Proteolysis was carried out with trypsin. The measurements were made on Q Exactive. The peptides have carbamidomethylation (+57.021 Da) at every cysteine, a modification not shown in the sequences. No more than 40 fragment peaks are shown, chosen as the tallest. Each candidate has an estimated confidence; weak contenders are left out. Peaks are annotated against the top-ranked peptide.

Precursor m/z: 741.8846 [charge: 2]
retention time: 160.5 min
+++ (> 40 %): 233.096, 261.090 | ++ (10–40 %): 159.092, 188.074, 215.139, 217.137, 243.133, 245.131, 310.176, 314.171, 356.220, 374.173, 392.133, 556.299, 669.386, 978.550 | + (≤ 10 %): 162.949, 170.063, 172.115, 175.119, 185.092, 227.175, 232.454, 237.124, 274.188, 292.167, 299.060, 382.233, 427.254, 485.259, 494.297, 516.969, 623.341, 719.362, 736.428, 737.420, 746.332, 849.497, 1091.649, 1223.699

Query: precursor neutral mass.
1481.755 Da, i.e. (m/z − 1.00728) × 2.

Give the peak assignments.
215.139 (LE-CO internal); 217.137 (ML-CO internal); 227.175 (II internal); 233.096 (a2); 243.133 (LE internal); 245.131 (ML internal); 261.090 (b2); 292.167 (y2-H2O); 310.176 (y2); 314.171 (IEA internal); 356.220 (LEI internal); 374.173 (EML internal); 392.133 (b3); 427.254 (IIEA internal); 485.259 (EIIE internal); 494.297 (y4); 623.341 (y5); 736.428 (y6); 978.550 (y8)

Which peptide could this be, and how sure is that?
1. MEMLEIIEAIYK | 99%

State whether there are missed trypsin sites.
Count: 0.